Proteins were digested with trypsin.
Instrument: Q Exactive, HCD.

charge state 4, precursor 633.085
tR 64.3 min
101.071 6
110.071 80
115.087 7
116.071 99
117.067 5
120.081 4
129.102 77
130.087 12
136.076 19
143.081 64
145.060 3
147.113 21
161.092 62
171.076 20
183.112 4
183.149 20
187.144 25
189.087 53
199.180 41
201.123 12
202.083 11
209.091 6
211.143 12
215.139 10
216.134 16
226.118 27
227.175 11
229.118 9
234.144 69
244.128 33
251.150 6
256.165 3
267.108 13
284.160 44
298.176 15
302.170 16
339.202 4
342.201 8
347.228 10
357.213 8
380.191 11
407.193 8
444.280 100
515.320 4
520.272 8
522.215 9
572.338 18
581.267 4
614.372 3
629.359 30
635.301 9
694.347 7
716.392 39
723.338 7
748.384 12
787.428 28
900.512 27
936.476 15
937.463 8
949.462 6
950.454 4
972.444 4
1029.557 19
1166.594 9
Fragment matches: 110.071 -> H immonium, 117.067 -> int. SG-CO, 129.102 -> y1-H2O, 130.087 -> y1-NH3, 136.076 -> Y immonium, 145.060 -> int. SG, 147.113 -> y1, 161.092 -> a2, 171.076 -> b2-H2O, 183.112 -> int. LS-H2O, 183.149 -> int. PL-CO, 187.144 -> int. TL-CO, 189.087 -> b2, 199.180 -> int. LI-CO, 201.123 -> int. LS, 202.083 -> int. SN, 211.143 -> int. PL, 215.139 -> int. TL, 216.134 -> y2-H2O, 226.118 -> int. GAP, 227.175 -> int. LI, 229.118 -> int. ID, 234.144 -> y2, 244.128 -> int. DK, 251.150 -> int. LH, 267.108 -> int. HE, 284.160 -> b3-H2O, 298.176 -> int. PLS, 302.170 -> b3, 339.202 -> int. GAPL, 342.201 -> int. LID, 347.228 -> y3, 357.213 -> int. IDK, 380.191 -> int. LHE, 407.193 -> int. DKY, 444.280 -> y4, 515.320 -> y5, 520.272 -> int. IDKY, 522.215 -> int. DKYD, 572.338 -> y6, 629.359 -> y7, 716.392 -> y8, 787.428 -> y9, 900.512 -> y10, 936.476 -> b8, 1029.557 -> y11
Top hit: STLIDKYDLSNLHEIASGGAPLSK [99%]
Modifications: none
Chemical formula: C111H181N29O38
Monoisotopic mass: 2528.3122 Da
Share of listed intensity explained: 81%
Bond coverage: 14 of 23
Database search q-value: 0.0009